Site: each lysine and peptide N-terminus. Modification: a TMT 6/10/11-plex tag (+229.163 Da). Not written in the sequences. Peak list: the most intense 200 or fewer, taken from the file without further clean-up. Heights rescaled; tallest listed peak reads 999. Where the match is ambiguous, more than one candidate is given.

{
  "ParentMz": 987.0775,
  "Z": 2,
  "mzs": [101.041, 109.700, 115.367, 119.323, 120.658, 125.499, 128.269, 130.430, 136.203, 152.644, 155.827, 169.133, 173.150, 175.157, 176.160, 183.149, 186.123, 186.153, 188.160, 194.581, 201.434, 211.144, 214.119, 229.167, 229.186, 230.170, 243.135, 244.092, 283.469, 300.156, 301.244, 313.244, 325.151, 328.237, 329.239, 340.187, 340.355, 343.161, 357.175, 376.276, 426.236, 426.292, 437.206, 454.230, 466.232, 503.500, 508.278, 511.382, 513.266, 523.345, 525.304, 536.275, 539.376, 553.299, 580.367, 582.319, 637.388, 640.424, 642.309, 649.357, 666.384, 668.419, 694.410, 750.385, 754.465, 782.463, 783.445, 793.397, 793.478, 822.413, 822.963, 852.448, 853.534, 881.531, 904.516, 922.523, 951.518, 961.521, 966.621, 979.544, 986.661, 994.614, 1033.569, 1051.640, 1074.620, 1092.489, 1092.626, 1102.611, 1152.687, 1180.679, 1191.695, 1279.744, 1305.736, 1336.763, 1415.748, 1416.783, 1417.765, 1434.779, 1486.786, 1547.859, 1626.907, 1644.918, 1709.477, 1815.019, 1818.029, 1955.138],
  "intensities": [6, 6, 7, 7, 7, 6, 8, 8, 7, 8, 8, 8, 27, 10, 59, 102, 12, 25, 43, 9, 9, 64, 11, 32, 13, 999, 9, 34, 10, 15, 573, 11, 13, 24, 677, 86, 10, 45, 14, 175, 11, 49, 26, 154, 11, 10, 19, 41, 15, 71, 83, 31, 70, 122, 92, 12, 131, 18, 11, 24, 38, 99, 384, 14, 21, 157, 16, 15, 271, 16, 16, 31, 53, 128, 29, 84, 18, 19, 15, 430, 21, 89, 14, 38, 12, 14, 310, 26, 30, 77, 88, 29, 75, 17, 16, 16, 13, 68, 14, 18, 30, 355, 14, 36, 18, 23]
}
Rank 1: VPIENVLGEVGGGFK (99%)
Chemical formula: C85[13C]8H151N19[15N]2O25
Matched intensity: 87%
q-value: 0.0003
Marked peaks:
mz,ion
230.170,tag ion
329.239,b1
301.244,a1
979.544,y8
694.410,y5
1644.918,y14
1092.626,y9
793.478,y6
376.276,y1
782.463,b5
454.230,internal PIEN
637.388,y4
881.531,b6
553.299,internal PIENV
183.149,internal PI-CO
668.419,b4
580.367,y3
994.614,b7
1191.695,y10
340.187,internal PIE
922.523,y7
1180.679,b9
1305.736,y11
523.345,y2
539.376,b3
1434.779,y12
211.144,internal PI
853.534,a6
426.292,b2
343.161,internal ENV
511.382,a3
1051.640,b8
666.384,internal PIENVL
244.092,internal EN
1152.687,a9
1626.907,y14-H2O
904.516,y7-H2O
1279.744,b10
754.465,a5
1547.859,y13
640.424,a4
1336.763,b11
1416.783,y12-H2O
822.963,y14(2+)
966.621,a7
300.156,internal LGE
357.175,internal IEN
1417.765,y12-NH3
325.151,internal ENV-H2O
186.123,internal NV-CO
1074.620,y9-H2O
214.119,internal NV
243.135,internal IE

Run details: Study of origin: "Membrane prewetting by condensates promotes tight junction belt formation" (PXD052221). Sample organism: Canis lupus familiaris. APEX2 biotin-phenol labelling, SP3 digestion with trypsin, TMT10plex labelling, high-pH fractionation into 6 fractions, nanoLC on Orbitrap Fusion Lumos, data-dependent acquisition. Conditions of this sample: strain: MDCK-II. The proteins had been digested by trypsin. The instrument in this experiment was Orbitrap Fusion Lumos.